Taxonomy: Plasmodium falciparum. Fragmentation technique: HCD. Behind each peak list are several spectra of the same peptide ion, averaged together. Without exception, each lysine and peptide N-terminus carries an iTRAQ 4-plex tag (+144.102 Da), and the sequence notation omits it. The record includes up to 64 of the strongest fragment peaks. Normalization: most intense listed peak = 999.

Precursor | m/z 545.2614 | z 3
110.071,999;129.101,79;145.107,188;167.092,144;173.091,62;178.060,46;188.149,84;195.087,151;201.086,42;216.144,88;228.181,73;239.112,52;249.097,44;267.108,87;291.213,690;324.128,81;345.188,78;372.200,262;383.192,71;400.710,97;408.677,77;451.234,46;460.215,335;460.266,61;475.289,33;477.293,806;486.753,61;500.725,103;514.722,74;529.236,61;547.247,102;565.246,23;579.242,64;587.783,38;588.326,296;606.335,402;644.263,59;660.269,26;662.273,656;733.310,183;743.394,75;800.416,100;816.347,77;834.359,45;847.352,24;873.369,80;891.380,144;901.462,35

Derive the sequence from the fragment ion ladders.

The precursor, m/z 545.2614 with charge state 3+, has neutral mass 1632.762 Da.

y ladder, starting at 19.018 for water plus a proton, read from the C-terminus:
y1 291.213: +272.195 = K(+144.10)
y2 477.293: +186.080 = W
y3 606.335: +129.042 = E
y4 743.394: +137.059 = H
y5 800.416: +57.022 = G
y6 901.462: +101.046 = T
Last y -> MH+ (whole peptide): 732.31 = an unassigned stretch

Reading from the N-terminal end, the b series starts at a proton (1.007):
b1 216.144: +215.137 = A with the terminal +144.10
b2 345.188: +129.044 = E
b3 460.215: +115.027 = D
b4 547.247: +87.032 = S
b5 662.273: +115.026 = D
b6 733.310: +71.037 = A
b7 834.359: +101.049 = T
b8 891.380: +57.021 = G

It matches AEDSDATGHEWK, which is 1632.762 Da by calculation.

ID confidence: very strong
Peak labels:
110.071  imm H
477.293  y2
291.213  y1
662.273  b5
606.335  y3
460.215  b3
588.326  y3-H2O
372.200  y4++
145.107  intact tag
733.310  b6
195.087  int(GH)
167.092  int(GH-CO)
891.380  b8
547.247  b4
800.416  y5
400.710  y5++
216.144  b1
267.108  int(HE)
188.149  a1
324.128  int(GHE)
873.369  b8-H2O
345.188  b2
816.347  b7-H2O
743.394  y4
514.722  b9++
579.242  b10++
173.091  int(AT)
529.236  b4-H2O
460.266  y2-NH3
486.753  y7++
644.263  b5-H2O
239.112  int(HE-CO)
451.234  y6++
834.359  b7
249.097  int(HE-H2O)
587.783  y9++
901.462  y6